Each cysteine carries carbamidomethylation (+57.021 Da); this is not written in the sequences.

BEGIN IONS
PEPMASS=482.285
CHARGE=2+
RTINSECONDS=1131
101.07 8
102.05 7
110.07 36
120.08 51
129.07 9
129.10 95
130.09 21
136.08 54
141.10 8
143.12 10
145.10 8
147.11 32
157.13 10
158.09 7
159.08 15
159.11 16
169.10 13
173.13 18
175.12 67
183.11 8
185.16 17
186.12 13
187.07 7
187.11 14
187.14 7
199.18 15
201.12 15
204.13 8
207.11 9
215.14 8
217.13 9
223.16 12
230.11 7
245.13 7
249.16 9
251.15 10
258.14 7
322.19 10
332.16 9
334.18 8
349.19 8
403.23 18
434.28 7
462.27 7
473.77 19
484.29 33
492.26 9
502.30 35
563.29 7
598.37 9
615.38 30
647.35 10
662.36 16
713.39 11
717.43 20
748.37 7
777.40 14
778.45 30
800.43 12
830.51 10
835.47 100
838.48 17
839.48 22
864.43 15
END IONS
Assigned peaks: y7 835.47, y1 175.12, immonium Y 136.08, y4 502.30, y4-18 484.29, y5 615.38, y6 778.45, precursor-17(2+) 473.77, y3 403.23, b2-17 169.10, b2 186.12, b3-17 332.16, int. GYL 334.18, b3 349.19, b4 462.27, y1-17 158.09, a4 434.28
Candidate: KGYLVIDR
Chance of being right: 0.50
Competing matches: KGYIVIDR, 0.50
The I/L forms fit the peaks equally well.

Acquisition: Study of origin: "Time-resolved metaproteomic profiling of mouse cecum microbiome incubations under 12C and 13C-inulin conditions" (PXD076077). The proteins underwent trypsin digestion. Fragmentation by HCD; spectra measured on Orbitrap Fusion.